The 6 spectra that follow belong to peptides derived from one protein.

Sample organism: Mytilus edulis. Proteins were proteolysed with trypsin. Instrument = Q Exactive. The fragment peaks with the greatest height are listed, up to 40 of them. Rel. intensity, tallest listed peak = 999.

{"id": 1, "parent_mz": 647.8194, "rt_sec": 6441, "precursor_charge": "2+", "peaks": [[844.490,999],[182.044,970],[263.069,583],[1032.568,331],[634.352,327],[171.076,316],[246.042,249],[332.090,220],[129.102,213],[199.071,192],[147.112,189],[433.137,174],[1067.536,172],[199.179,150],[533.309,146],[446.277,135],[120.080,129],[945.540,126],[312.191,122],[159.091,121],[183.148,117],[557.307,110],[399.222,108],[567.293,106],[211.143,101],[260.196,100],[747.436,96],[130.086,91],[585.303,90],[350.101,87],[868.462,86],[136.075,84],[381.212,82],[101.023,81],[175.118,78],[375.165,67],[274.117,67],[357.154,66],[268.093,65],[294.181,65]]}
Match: DM[Oxidation]STPITSWLK, 99%
Peak assignments: 844.490 -> y7; 263.069 -> b2; 1032.568 -> y9; 634.352 -> y5; 332.090 -> b3-H2O; 129.102 -> y1-H2O; 199.071 -> b2-CH4SO; 147.112 -> y1; 433.137 -> b4-H2O; 533.309 -> y4; 446.277 -> y3; 945.540 -> y8; 312.191 -> internal TPI; 159.091 -> immonium W; 183.148 -> internal PI-CO; 399.222 -> internal STPI; 211.143 -> internal PI; 260.196 -> y2; 747.436 -> y6; 130.086 -> y1-NH3; 585.303 -> internal PITSW; 350.101 -> b3; 375.165 -> internal TSW; 274.117 -> internal SW; 357.154 -> internal TSW-H2O; 294.181 -> internal TPI-H2O

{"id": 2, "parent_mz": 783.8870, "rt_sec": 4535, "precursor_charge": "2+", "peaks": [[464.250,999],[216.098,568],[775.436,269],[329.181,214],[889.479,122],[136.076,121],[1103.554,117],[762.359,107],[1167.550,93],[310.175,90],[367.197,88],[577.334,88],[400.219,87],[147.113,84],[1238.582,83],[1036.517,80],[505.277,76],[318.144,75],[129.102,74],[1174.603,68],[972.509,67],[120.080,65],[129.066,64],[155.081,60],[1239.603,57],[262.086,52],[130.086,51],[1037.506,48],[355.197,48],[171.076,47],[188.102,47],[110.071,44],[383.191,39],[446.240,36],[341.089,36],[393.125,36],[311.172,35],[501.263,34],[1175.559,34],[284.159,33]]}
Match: TNLAMM[Oxidation]NPTLPGYK, 98%
Peak assignments: 464.250 -> y4; 216.098 -> b2; 775.436 -> y7; 329.181 -> b3; 889.479 -> y8; 136.076 -> immonium Y; 1103.554 -> y10-CH4SO; 1167.550 -> y10; 310.175 -> y2; 367.197 -> y3; 577.334 -> y5; 400.219 -> b4; 147.113 -> y1; 1238.582 -> y11; 1036.517 -> y9; 318.144 -> internal PGY; 129.102 -> y1-H2O; 972.509 -> y9-CH4SO; 155.081 -> internal PG; 262.086 -> internal M[Oxidation]N; 130.086 -> y1-NH3; 188.102 -> a2; 383.191 -> b4-NH3; 446.240 -> y4-H2O; 393.125 -> internal MM[Oxidation]N; 311.172 -> b3-H2O

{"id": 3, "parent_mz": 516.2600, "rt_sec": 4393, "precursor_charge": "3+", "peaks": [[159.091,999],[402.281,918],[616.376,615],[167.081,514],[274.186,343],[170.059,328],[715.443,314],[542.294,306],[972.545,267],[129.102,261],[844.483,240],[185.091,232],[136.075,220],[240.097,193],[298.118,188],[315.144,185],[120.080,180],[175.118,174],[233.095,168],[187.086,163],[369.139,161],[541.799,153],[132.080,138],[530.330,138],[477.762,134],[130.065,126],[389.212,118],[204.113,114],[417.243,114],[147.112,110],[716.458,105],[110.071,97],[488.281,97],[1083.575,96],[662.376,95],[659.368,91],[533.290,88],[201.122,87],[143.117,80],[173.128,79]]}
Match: EMWQQEVVDVRK, 99%
Peak assignments: 159.091 -> immonium W; 402.281 -> y3; 616.376 -> y5; 715.443 -> y6; 542.294 -> y9-NH3²⁺; 972.545 -> y8; 129.102 -> y1-H2O; 844.483 -> y7; 315.144 -> internal WQ; 233.095 -> a2; 541.799 -> y9-H2O²⁺; 147.112 -> y1; 1083.575 -> y9-NH3

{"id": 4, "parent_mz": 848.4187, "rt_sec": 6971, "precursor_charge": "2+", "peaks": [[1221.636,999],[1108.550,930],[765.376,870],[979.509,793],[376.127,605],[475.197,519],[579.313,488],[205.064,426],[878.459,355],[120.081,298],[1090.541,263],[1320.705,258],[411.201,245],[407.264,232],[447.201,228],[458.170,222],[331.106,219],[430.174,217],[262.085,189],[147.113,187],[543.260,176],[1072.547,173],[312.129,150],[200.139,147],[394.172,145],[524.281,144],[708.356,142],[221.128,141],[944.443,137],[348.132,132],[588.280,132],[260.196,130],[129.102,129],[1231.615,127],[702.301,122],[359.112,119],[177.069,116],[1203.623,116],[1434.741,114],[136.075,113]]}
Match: M[Oxidation]GGNVLETLGEGDFIK, 99%
Peak assignments: 1221.636 -> y11; 1108.550 -> y10; 765.376 -> y7; 979.509 -> y9; 376.127 -> b4; 475.197 -> b5; 579.313 -> y5; 205.064 -> b2; 878.459 -> y8; 120.081 -> immonium F; 1090.541 -> y10-H2O; 1320.705 -> y12; 411.201 -> b5-CH4SO; 407.264 -> y3; 447.201 -> a5; 458.170 -> b5-NH3; 262.085 -> b3; 147.113 -> y1; 312.129 -> b4-CH4SO; 524.281 -> b6-CH4SO; 708.356 -> y6; 348.132 -> a4; 588.280 -> b6; 260.196 -> y2; 129.102 -> y1-H2O; 177.069 -> a2; 1203.623 -> y11-H2O; 1434.741 -> y13

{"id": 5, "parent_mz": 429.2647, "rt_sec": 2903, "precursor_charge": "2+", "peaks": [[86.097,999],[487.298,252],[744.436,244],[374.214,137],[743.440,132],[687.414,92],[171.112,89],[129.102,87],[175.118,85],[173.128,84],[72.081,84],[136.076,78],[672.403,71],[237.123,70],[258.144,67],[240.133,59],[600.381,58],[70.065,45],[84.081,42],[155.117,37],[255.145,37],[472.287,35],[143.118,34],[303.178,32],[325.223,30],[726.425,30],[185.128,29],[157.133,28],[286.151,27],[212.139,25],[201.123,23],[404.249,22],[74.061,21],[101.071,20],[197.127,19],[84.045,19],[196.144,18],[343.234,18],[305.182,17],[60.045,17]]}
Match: LGSILAQR, 99%
Peak assignments: 86.097 -> immonium L/I; 487.298 -> y4; 744.436 -> y7; 374.214 -> y3; 687.414 -> y6; 171.112 -> b2; 175.118 -> y1; 173.128 -> internal SI-CO; 258.144 -> b3; 240.133 -> b3-H2O; 600.381 -> y5; 143.118 -> a2; 303.178 -> y2; 726.425 -> y7-H2O; 185.128 -> internal LA; 157.133 -> internal LA-CO; 286.151 -> y2-NH3; 201.123 -> internal SI; 101.071 -> immonium Q; 84.045 -> immonium Q-NH3; 60.045 -> immonium S

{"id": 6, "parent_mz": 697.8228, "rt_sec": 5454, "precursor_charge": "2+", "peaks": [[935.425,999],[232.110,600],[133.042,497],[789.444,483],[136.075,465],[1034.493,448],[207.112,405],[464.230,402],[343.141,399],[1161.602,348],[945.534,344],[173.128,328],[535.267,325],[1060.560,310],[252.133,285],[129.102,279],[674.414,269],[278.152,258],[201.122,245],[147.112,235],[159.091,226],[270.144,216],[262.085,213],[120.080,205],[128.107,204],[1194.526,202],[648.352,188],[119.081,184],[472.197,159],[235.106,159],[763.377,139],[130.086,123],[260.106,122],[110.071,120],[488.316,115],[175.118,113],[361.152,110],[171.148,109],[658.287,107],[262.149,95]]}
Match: VTC[Carbamidomethyl]VGDDIAWMK, 99%
Peak assignments: 935.425 -> y8; 232.110 -> internal C[Carbamidomethyl]V-CO; 133.042 -> immonium C(cam); 1034.493 -> y9; 464.230 -> y3; 343.141 -> b3-H2O; 173.128 -> a2; 535.267 -> y4; 129.102 -> y1-H2O; 278.152 -> y2; 201.122 -> b2; 147.112 -> y1; 159.091 -> immonium W; 262.085 -> internal TC[Carbamidomethyl]; 1194.526 -> y10; 648.352 -> y5; 763.377 -> y6; 130.086 -> y1-NH3; 260.106 -> internal C[Carbamidomethyl]V; 361.152 -> b3

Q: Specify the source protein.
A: phosphoenolpyruvate carboxykinase (GTP) (MEDL_62346, A0A8S3VAP4).

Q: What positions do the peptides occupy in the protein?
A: MGGNVLETLGEGDFIK (210-225), LGSILAQR (284-291), TNLAMMNPTLPGYK (325-338), VTCVGDDIAWMK (339-350), DMSTPITSWLK (412-422), EMWQQEVVDVRK (619-630).

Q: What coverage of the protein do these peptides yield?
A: Sequence coverage: 73/659 residues, 11%.